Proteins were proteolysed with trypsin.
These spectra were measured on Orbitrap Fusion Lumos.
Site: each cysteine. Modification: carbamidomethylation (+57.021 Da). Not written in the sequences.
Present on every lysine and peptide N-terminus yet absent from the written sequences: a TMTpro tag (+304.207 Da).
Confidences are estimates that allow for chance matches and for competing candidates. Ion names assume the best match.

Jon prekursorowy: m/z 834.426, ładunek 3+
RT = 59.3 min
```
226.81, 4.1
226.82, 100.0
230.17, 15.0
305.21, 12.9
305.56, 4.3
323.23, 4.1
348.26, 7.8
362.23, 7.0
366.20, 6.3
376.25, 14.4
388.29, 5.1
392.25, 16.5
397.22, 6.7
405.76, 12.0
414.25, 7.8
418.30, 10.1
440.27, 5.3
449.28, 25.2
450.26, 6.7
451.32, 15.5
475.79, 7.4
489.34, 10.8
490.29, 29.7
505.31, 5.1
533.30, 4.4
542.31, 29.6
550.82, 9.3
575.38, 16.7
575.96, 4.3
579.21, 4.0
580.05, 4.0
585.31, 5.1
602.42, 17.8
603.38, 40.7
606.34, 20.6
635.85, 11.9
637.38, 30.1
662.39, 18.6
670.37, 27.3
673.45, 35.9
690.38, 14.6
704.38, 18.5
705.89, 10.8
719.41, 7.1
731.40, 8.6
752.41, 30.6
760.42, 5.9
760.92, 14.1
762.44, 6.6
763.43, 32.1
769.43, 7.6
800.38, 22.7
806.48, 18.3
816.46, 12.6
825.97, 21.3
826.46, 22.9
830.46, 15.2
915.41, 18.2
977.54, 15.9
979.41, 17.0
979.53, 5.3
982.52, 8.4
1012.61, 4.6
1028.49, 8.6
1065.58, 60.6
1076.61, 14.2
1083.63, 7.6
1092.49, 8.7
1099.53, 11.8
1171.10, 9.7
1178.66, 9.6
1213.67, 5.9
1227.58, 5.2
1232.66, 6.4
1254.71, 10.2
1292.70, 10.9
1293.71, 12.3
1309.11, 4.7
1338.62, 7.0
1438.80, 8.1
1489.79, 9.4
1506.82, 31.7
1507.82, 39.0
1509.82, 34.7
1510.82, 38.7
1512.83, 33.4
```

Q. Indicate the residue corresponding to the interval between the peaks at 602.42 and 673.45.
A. The distance between the peaks is 71.03, which fits the residue mass of alanine (A), 71.04.

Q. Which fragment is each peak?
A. b1 +L 418.30 | b2 +A 489.34 | b3 +I 602.42 | b4 +A 673.45 | b5 2+ +H 405.76 | b6 2+ +S 449.28 | b8 +AD 1083.63 | b8 2+ 542.31 | b9 2+ +Q 606.34 | b10 2+ +Q 670.37 | b11 2+ +A 705.89 | b12 2+ +L 762.44 | y8-CH4SO 800.38 | b6-H2O 2+ 440.27 | b7-H2O 2+ 475.79 | b8-H2O 2+ 533.30 | b12-NH3 1506.82 | intact tag 305.21 | b12-NH3 isotope 1507.82

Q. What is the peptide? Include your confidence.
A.
1. LAIAHSADQQALNGGQM(+15.99)GWGR | 0.99

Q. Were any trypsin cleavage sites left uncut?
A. No, none.

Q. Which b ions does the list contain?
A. b1, b2, b3, b4, b5, b6, b8, b9, b10, b11 and b12.